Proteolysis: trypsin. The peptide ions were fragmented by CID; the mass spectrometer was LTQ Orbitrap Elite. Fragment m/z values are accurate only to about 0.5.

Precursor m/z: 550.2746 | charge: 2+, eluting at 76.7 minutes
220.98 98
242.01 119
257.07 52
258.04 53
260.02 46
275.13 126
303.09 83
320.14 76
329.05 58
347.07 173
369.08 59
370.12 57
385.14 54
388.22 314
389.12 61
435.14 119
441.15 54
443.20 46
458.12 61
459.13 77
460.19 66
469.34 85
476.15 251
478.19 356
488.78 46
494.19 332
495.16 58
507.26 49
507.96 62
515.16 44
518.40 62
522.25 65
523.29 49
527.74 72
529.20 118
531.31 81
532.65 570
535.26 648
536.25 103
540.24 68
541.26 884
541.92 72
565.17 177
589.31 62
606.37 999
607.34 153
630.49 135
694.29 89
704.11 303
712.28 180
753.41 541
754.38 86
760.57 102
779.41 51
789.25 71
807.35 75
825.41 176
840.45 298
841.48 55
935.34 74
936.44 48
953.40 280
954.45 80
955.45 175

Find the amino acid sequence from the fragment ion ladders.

From precursor m/z 550.2746 and charge 2+, the neutral mass comes to 1098.535 Da.

The y series goes from the C-terminus, and its starting value is water plus a proton (19.018):
y2 275.13: +256.11 = perhaps K/Q + K/Q
y3 388.22: +113.09 = L/I
y4 535.26: +147.04 = F
y5 606.37: +71.11 = A
y6 753.41: +147.04 = F
y7 840.45: +87.04 = S
y8 955.45: +115.00 = D
Interval from the last y ion to the full peptide (MH+): 144.09 = a gap, perhaps G + S

b fragments, read from the N-terminus, starting with one proton (1.007):
b 260.02: +259.01 = a gap, perhaps C(+57.02) + V, or K/Q + M
b 347.07: +87.05 = S
b 494.19: +147.12 = F
b 565.17: +70.98 = A
b 712.28: +147.11 = F
b 825.41: +113.13 = L/I
b 953.40: +127.99 = K/Q
Subtract the last b ion from the whole peptide (MH+, less water): 128.13 = K/Q

Putting the steps together: <gap 144.09>DSFAFL(K/Q)(K/Q). This is not a full sequence. Each L may be isoleucine.

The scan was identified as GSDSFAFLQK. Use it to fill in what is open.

GS accounts for the 144.09 gap (calc. 144.053).
Calculated mass 1098.535 Da; observed 1098.535 Da.

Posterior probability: 0.99
Assigned peaks:
275.13: y2
388.22: y3
535.26: y4
606.37: y5
753.41: y6
840.45: y7
955.45: y8
478.19: y8^2
260.02: b3
347.07: b4
494.19: b5
565.17: b6
712.28: b7
825.41: b8
953.40: b9
257.07: y2-18
258.04: y2-17
589.31: y5-17
469.34: y8-18^2
242.01: b3-18
329.05: b4-18
476.15: b5-18
694.29: b7-18
807.35: b8-18
935.34: b9-18
541.26: precursor-18^2
389.12: y3 iso1
495.16: b5 iso1
536.25: y4 iso1
607.34: y5 iso1
754.38: y6 iso1
841.48: y7 iso1
954.45: b9 iso1